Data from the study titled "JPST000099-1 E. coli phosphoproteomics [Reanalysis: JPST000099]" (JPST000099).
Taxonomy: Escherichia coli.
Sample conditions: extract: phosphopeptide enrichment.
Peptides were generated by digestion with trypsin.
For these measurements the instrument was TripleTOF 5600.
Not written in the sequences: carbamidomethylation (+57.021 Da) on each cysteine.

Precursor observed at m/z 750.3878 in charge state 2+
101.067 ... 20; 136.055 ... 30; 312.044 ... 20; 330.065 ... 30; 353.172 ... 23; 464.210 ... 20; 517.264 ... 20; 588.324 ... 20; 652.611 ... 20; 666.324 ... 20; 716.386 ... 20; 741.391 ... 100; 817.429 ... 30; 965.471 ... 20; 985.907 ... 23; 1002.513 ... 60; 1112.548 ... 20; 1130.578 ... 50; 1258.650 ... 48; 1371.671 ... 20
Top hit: QLQQNATQAEVNR - 0.90
Monoisotopic mass: 1498.7488 Da | Backbone bonds with an ion: 7 of 12 | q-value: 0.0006 | Source protein: Uncharacterized protein YpfJ (ypfJ, P64431) | Position in protein: 185-197 | Protein's organism: Escherichia coli | Order not fixed by the main ion series: Q1-L2, N5-A6, A9-E10, V11-R13
Explained peaks: 588.324 = y5, 716.386 = y6, 817.429 = y7, 1002.513 = y9, 1130.578 = y10, 1258.650 = y11, 1112.548 = b10, 666.324 = b6-NH3, 741.391 = parent-H2O²⁺